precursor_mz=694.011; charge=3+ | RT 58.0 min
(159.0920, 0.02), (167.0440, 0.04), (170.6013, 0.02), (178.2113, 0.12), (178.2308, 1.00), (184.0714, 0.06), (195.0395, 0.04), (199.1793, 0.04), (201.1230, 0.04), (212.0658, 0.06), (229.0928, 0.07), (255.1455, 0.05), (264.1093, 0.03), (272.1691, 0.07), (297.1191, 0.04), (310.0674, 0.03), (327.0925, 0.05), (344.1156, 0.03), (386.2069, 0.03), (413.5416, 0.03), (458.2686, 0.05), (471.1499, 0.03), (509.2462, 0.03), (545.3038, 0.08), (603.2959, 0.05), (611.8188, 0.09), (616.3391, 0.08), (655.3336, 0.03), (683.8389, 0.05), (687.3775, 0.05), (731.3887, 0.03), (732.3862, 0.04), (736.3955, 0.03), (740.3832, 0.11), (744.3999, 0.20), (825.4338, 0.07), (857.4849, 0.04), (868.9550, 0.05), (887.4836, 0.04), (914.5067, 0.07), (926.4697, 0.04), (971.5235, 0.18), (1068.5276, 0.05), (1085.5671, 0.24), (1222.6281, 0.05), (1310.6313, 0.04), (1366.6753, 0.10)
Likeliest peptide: NNDSGLLGSHNGGLGAASSVPR
Assignment confidence: firm
Mods: none | Backbone bonds with an ion: 17 of 21 | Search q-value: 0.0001 | Residues whose order the peaks leave open: G5-L6, S19-V20, P21-R22
Annotated peaks:
212.0658  b2-NH3
229.0928  b2
255.1455  y2-NH3
272.1691  y2
327.0925  b3-NH3
344.1156  b3
458.2686  y4
471.1499  b5-NH3
545.3038  y5
603.2959  y13-NH3++
611.8188  y13++
616.3391  y6
655.3336  y14++
683.8389  y15++
687.3775  y7
731.3887  y16-H2O++
740.3832  y16++
744.3999  y8
825.4338  y18++
857.4849  y9
868.9550  y19++
914.5067  y10
926.4697  y20++
971.5235  y11
1068.5276  y12-NH3
1085.5671  y12
1222.6281  y13
1366.6753  y15

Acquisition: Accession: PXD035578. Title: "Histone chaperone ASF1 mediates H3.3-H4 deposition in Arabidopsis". Origin (species): Arabidopsis thaliana. Recorded for this sample: strain: Col-0; method: IP-MS, 140 min gradient, Orbitrap. The sample was digested using trypsin. Fragmented by HCD.